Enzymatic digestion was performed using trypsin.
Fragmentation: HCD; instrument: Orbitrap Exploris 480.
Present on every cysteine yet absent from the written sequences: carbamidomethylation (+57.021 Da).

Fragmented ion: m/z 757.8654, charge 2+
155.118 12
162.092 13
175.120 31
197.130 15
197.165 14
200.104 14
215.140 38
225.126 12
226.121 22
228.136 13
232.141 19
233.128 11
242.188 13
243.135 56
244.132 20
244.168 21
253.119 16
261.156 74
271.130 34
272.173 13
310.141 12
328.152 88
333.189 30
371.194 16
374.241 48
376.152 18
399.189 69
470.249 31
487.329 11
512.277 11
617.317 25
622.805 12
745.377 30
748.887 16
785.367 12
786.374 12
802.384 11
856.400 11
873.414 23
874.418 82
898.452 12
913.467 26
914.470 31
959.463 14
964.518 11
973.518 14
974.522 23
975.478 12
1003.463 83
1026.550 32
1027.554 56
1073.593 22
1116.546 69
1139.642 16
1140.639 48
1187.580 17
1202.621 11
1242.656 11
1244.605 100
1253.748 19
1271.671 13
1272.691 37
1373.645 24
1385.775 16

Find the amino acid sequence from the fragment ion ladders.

The precursor ion at m/z 757.8654 carries charge 2+, so its neutral mass is 1513.716 Da.

y series, C-terminal residue first, counted from water plus a proton (19.018):
y1 175.120: +156.102 = R
y2 232.141: +57.021 = G
y3 333.189: +101.048 = T
y4 470.249: +137.060 = H
y5 617.317: +147.068 = F
y6 745.377: +128.060 = Q
y7 874.418: +129.041 = E
y8 1003.463: +129.045 = E
y9 1116.546: +113.083 = L/I
y10 1187.580: +71.034 = A
y11 1244.605: +57.025 = G
y12 1373.645: +129.040 = E
Remaining mass between the last y ion and MH+: 141.08 = V with the terminal +42.01

b ions: N-terminus first, starting mass one proton (1.007):
b? 271.130: +270.123 = a gap (residues unknown)
b? 328.152: +57.022 = G
b? 399.189: +71.037 = A
b? 512.277: +113.088 = L/I

The spectrum matches [Acetyl]-VEGALEEQFHTGR, whose calculated mass is 1513.716 Da. Note that the steps do not separate L from I.

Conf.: 85%
Peak annotations: 175.120 is y1 | 232.141 is y2 | 333.189 is y3 | 470.249 is y4 | 617.317 is y5 | 745.377 is y6 | 874.418 is y7 | 1003.463 is y8 | 1116.546 is y9 | 1187.580 is y10 | 1244.605 is y11 | 622.805 is y11²⁺ | 1373.645 is y12 | 271.130 is b2 | 328.152 is b3 | 399.189 is b4 | 512.277 is b5 | 253.119 is b2-H2O | 310.141 is b3-H2O | 243.135 is a2 | 371.194 is a4